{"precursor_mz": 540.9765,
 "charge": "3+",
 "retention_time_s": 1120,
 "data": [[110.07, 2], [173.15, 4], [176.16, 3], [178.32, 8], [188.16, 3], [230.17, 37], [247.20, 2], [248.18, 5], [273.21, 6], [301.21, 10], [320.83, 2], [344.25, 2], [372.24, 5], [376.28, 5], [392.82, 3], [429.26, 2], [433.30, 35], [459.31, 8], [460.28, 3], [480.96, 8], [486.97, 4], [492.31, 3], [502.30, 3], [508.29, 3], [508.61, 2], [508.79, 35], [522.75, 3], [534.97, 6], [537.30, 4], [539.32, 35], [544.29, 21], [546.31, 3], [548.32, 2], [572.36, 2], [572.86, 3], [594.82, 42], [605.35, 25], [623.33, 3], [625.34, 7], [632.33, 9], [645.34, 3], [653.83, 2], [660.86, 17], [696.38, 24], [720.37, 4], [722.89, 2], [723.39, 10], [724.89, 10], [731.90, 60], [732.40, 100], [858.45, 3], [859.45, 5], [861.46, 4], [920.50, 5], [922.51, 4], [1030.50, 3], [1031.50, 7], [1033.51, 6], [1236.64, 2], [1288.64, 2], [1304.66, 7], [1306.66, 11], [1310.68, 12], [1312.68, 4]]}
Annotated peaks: y1 +K(+229.16) 376.28, y2 +G 433.30, y3 +D 548.32, y4 +G 605.35, y5 +D 720.37, y6²⁺ +K(+229.16) 539.32, y8²⁺ +GD 625.34, y9²⁺ +A 660.86, b1 +(+229.16)-A 301.21, b2 +A 372.24, b3 +G 429.26, b4 +D 544.29, b6²⁺ +K(+229.16)D 508.79, b7²⁺ +G 537.30, b8²⁺ +D 594.82, b9²⁺ +G 623.33, a1 273.21, a2 344.25, prec-H2O³⁺ 534.97, int(GDK(+229.16)D) 645.34, whole tag 230.17
Interpretation: (+229.16)-AAGDK(+229.16)DGDGK(+229.16) (99%)
PTMs: a TMT 6/10/11-plex tag on the N-terminus, a TMT 6/10/11-plex tag on K5 and a TMT 6/10/11-plex tag on K10; Molecular formula: C60[13C]12H120N15[15N]3O23; Calculated monoisotopic mass: 1619.9087 Da; Bond coverage: 9 of 9; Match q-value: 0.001; Taxon: Mus musculus; Observed mass: 1619.908 Da; Cleavage: one end was not made by the enzyme

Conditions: Sample: Mus musculus. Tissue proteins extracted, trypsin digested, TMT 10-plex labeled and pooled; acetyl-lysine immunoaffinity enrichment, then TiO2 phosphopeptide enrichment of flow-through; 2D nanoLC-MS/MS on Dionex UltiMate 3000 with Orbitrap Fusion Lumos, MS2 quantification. The sample: strain: C57BL/6J; material: quadriceps muscle; extract: TiO2 phosphopeptide enrichment (acetyl-lysine flow-through); sex: female; mixed groups: young, aged, aged + Corylin, pooled reference. Protease for the digest: trypsin. Analysis was carried out on Orbitrap Fusion Lumos.